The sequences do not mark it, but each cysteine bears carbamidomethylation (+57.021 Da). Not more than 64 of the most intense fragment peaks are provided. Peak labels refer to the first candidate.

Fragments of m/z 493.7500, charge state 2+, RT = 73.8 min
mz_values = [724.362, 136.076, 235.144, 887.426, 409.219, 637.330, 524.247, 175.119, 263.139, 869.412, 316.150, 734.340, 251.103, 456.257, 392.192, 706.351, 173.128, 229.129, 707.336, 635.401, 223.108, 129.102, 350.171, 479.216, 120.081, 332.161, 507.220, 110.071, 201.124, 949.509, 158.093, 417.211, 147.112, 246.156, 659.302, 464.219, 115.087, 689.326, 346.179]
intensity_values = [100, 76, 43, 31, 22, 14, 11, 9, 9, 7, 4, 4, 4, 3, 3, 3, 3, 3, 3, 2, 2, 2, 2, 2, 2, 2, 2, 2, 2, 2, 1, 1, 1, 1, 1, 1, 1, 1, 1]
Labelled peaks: 136.08 = immonium Y, 158.09 = y1-NH3, 173.13 = int SL-CO, 175.12 = y1, 201.12 = int SL, 223.11 = int YS-CO, 229.13 = y2-NH3, 235.14 = a2, 246.16 = y2, 251.10 = int YS, 263.14 = b2, 316.15 = int SLD, 332.16 = b3-H2O, 350.17 = b3, 392.19 = y3-NH3, 409.22 = y3, 479.22 = int YSLD, 507.22 = y4-NH3, 524.25 = y4, 637.33 = y5, 706.35 = y6-H2O, 707.34 = y6-NH3, 724.36 = y6, 869.41 = y7-H2O, 887.43 = y7
Candidate: VYSLDYAR
ID confidence: 99%
Modifications: none
Theoretical neutral mass: 985.4869 Da
Share of listed intensity explained: 93%
Neutral mass: 985.485 Da
Cleavage: one end was not made by the enzyme
Order not shown by the fragments: none

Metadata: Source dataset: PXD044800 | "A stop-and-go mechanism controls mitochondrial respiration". This sample is of Saccharomyces cerevisiae origin. The sample: material: mitochondria. The protease here was trypsin. Instrument of acquisition: Orbitrap Exploris 480.